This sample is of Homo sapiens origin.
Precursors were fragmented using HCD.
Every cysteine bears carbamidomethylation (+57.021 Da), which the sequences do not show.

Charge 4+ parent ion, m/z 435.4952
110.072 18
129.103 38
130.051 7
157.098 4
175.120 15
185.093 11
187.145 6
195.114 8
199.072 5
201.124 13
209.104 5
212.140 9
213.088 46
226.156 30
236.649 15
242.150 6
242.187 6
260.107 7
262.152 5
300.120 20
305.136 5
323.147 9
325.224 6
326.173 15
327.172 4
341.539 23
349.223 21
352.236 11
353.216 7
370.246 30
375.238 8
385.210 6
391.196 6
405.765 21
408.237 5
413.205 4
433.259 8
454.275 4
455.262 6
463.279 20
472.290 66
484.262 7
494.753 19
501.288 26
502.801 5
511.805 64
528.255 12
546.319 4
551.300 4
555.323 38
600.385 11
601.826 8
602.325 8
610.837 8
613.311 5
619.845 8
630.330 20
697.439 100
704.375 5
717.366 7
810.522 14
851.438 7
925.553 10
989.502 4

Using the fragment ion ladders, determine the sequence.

Precursor (4+) at m/z 435.4952: neutral mass 1737.952 Da.

y series, reading in from the C-terminus, initial value water plus a proton (19.018):
y1 175.120: +156.102 = R
y2 262.152: +87.032 = S
y3 375.238: +113.086 = L/I
y4 472.290: +97.052 = P
y5 600.385: +128.095 = K
y6 697.439: +97.054 = P
y7 810.522: +113.083 = L/I
y8 925.553: +115.031 = D
Gap from the last y ion to MH+: 813.41 = an unassigned stretch

The b ladder begins at 1.007 (a proton) and is read from the N-terminus:
b2 242.187: +241.180 = a mass that would fit K + L/I
b3 370.246: +128.059 = Q
b4 501.288: +131.042 = M
b5 630.330: +129.042 = E
b6 717.366: +87.036 = S

Joining the ladders at b 717.366 and y 925.553: 97.05 = P

That gives <gap 241.180>QMESPDLPKPLSR; these steps do not settle the rest. L is written for L/I.

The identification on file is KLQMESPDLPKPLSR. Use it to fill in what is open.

Gap 241.180 -> KL (241.179)
The whole peptide comes to 1737.945 Da, against 1737.952 measured.

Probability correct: 99%
Annotated peaks: {"internal SP-28": 157.098, "y1": 175.120, "internal SP": 185.093, "internal LS": 201.124, "internal PD": 213.088, "internal PK": 226.156, "y4^2+": 236.649, "internal LQ": 242.150, "b2": 242.187, "internal QM": 260.107, "y2": 262.152, "internal SPD": 300.120, "internal PDL": 326.173, "y9^3+": 341.539, "y6^2+": 349.223, "b3-18": 352.236, "b3-17": 353.216, "b3": 370.246, "y3": 375.238, "y7^2+": 405.765, "internal SPDL": 413.205, "y4-18": 454.275, "y4-17": 455.262, "y8^2+": 463.279, "y4": 472.290, "b4-17": 484.262, "b4": 501.288, "y9-18^2+": 502.801, "y9^2+": 511.805, "y10-18^2+": 546.319, "y10^2+": 555.323, "y5": 600.385, "y11-18^2+": 610.837, "y11^2+": 619.845, "b5": 630.330, "y6": 697.439, "b6": 717.366, "y7": 810.522, "y8": 925.553}